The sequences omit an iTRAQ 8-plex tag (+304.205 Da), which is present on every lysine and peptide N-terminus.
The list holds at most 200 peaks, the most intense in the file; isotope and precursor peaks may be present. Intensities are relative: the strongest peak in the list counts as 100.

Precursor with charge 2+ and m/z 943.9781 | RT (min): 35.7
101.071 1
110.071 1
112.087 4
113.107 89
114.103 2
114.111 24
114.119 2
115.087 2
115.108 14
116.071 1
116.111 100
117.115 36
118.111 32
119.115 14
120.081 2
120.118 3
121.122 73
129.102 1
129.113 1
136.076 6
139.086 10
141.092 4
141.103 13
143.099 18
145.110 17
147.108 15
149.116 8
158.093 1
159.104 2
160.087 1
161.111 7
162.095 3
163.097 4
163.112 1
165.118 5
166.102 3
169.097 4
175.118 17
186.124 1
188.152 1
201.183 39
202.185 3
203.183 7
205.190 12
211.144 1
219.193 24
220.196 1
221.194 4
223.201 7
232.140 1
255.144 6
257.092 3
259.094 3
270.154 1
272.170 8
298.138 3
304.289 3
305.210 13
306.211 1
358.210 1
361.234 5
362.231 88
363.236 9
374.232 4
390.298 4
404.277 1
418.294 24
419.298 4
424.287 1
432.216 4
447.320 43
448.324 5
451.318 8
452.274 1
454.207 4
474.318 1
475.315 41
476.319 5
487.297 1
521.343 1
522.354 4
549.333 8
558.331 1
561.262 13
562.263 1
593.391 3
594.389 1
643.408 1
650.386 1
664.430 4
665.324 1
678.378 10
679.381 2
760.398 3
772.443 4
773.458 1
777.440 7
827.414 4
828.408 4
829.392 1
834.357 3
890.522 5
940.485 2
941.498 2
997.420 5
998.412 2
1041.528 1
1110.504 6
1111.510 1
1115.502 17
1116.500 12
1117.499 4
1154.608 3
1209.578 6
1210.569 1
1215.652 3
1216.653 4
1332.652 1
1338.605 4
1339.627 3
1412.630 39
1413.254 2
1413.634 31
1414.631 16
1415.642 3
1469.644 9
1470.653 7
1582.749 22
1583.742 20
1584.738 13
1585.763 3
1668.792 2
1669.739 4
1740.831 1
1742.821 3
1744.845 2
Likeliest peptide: LMEVLYASDEQER - 99%
Modified residues: only the fixed ones | Molecular formula: C74[13C]7H131N20[15N]O28S | Calculated monoisotopic mass: 1885.9398 Da | Precursor mass error: +1.0 ppm | Explained intensity: 44% | Protein match: Microtubule-associated protein, RP/EB family, member 2 (A0A3Q1G1N0) | Taxon: Acanthochromis polyacanthus | Measured neutral mass: 1885.942 Da
Assigned peaks: 175.118 y1; 432.216 y3; 561.262 y4; 834.357 y7; 997.420 y8; 1110.504 y9; 1209.578 y10; 1338.605 y11; 1469.644 y12; 418.294 b1; 549.333 b2; 678.378 b3; 777.440 b4; 890.522 b5; 158.093 y1-NH3; 390.298 a1; 521.343 a2; 650.386 a3; 101.071 Q immonium; 112.087 R-NH3 immonium; 129.113 R immonium; 136.076 Y immonium; 305.210 cleaved tag; 113.107 reporter ion; 114.103 reporter ion; 114.111 reporter ion; 114.119 reporter ion; 115.108 reporter ion; 116.111 reporter ion; 117.115 reporter ion; 118.111 reporter ion; 119.115 reporter ion; 120.118 reporter ion; 121.122 reporter ion; 306.211 cleaved tag isotope; 419.298 b1 isotope; 562.263 y4 isotope; 679.381 b3 isotope; 1111.510 y9 isotope; 1470.653 y12 isotope

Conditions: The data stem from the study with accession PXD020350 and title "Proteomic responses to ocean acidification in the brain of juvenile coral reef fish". The sample derives from Acanthochromis polyacanthus. The study examines how elevated CO2 (short-term, long-term developmental and inter-generational exposure) affects the brain proteome of 5-week-old juvenile spiny damselfish whose parents were either behaviourally sensitive or tolerant to elevated CO2. Pools of three brains per treatment and parental phenotype were labelled with iTRAQ 8-plex, giving two experiments (two family lines) each mixing four CO2 treatments for two parental phenotypes. Recorded for this sample: material: whole brain; time: juvenile, 5 weeks old; extract: protein, tryptic peptides, SCX fractionated; mixed channels: control and elevated CO2 (short-term, long-term, inter-generational) for sensitive and tolerant parental phenotypes. Protein digestion was performed with trypsin. The instrument was Q Exactive HF.